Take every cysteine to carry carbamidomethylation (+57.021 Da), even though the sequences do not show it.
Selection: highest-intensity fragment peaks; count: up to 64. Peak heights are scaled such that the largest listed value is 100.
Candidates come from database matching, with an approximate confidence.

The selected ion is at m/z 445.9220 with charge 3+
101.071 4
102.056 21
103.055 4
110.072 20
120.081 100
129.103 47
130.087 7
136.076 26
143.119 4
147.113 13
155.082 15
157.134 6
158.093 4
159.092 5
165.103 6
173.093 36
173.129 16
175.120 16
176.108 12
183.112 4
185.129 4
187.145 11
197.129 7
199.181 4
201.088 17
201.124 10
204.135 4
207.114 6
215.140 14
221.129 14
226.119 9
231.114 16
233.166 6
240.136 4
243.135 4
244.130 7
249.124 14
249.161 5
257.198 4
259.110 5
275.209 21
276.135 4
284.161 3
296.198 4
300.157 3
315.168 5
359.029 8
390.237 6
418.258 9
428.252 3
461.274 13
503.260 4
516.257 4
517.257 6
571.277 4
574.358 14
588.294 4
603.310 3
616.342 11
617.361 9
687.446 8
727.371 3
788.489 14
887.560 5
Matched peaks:
m/z 102.056: immonium E
m/z 120.081: immonium F
m/z 129.103: y1-H2O
m/z 130.087: y1-NH3
m/z 147.113: y1
m/z 173.093: a2
m/z 201.088: b2
m/z 257.198: y2-H2O
m/z 275.209: y2
m/z 300.157: IAD internal
m/z 315.168: ADK internal
m/z 390.237: y3
m/z 428.252: IADK internal
m/z 461.274: y4
m/z 574.358: y5
m/z 687.446: y6
m/z 788.489: y7
m/z 887.560: y8
Best hit: AEFTVTLIADKK
Assignment confidence: firm, 99%
Could also be: none
Modified residues: none
Share of listed intensity explained: 49%
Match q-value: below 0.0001
From protein: Aminopeptidase (NCU09228, Q7S394)
Protein's organism: Neurospora crassa
Measured neutral mass: 1334.744 Da
Stretches of unproven order: A1-E2, F3-T4

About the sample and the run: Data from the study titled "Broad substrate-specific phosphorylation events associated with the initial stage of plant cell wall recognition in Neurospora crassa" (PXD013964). The analysed material came from Neurospora crassa. Sample conditions: strain: FGSC 2489; genotype: wild type; medium: Vogel's salts, pre-grown on 2% sucrose; treatment: D-xylose; dose: 2 mM; time: 2 minute. Proteolytic enzyme: trypsin. What were the spectra measured on? Q Exactive.